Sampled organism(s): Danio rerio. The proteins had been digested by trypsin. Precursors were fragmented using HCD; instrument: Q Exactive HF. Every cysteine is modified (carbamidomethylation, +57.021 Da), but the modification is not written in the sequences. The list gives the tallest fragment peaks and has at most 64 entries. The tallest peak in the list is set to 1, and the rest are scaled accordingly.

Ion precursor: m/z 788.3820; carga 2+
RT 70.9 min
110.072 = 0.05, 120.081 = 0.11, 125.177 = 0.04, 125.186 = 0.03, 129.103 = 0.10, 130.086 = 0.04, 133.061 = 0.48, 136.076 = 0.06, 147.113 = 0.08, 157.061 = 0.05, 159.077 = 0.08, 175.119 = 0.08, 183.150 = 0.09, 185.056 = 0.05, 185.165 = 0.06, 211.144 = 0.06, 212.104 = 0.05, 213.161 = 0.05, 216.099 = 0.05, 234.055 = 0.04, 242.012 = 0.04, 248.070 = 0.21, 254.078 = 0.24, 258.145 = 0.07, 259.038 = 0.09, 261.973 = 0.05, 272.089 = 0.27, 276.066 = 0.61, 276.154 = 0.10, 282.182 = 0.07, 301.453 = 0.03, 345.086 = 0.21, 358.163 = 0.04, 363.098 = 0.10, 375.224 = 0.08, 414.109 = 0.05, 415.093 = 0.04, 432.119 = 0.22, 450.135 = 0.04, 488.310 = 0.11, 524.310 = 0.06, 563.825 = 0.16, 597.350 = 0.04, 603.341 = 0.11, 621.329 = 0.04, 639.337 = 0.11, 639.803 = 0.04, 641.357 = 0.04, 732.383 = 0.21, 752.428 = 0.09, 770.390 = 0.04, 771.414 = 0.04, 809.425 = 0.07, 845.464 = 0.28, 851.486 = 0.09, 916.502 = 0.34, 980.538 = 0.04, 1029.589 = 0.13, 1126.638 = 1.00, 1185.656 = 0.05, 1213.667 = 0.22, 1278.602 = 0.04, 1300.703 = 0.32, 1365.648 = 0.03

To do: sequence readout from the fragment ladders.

From precursor m/z 788.3820 and charge 2+, the neutral mass comes to 1574.749 Da.

y ions in order from the C-terminus, measured from water plus a proton (19.018):
y1 147.113: +128.095 = K
y2 276.154: +129.041 = E
y3 375.224: +99.070 = V
y4 488.310: +113.086 = L/I
y5 603.341: +115.031 = D
y6 732.383: +129.042 = E
y7 845.464: +113.081 = L/I
y8 916.502: +71.038 = A
y9 1029.589: +113.087 = L/I
y10 1126.638: +97.049 = P
y11 1213.667: +87.029 = S
y12 1300.703: +87.036 = S
Final y -> MH+: 275.05 = a mass that would fit C(+57.02) + D

In the b series, reading runs from the N-terminus and begins at a proton (1.007):
b2 276.066: +275.059 = a mass that would fit C(+57.02) + D
b3 363.098: +87.032 = S
b4 450.135: +87.037 = S

Partial sequence: {275.059}SSPLALEDLVEK. L stands for leucine or isoleucine, which have the same mass.

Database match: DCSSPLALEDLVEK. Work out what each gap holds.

275.059 Da is DC[Carbamidomethyl], whose residues add up to 275.058.
Its calculated mass is 1574.750 Da, and the precursor gives 1574.749.

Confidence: 99%
Annotation: y1 (147.11) | y2 (276.15) | y3 (375.22) | y4 (488.31) | y5 (603.34) | y6 (732.38) | y7 (845.46) | y8 (916.50) | y9 (1029.59) | y10 (1126.64) | y10 2+ (563.83) | y11 (1213.67) | y12 (1300.70) | b2 (276.07) | b3 (363.10) | b4 (450.14) | y1-H2O (129.10) | y1-NH3 (130.09) | y2-H2O (258.15) | b3-H2O (345.09) | b4-H2O (432.12) | a2 (248.07) | internal PL-CO (183.15) | internal LV-CO (185.17) | internal PL (211.14) | internal LV (213.16) | internal PLA (282.18) | internal LED (358.16) | internal PLALE (524.31) | internal PLALED (639.34)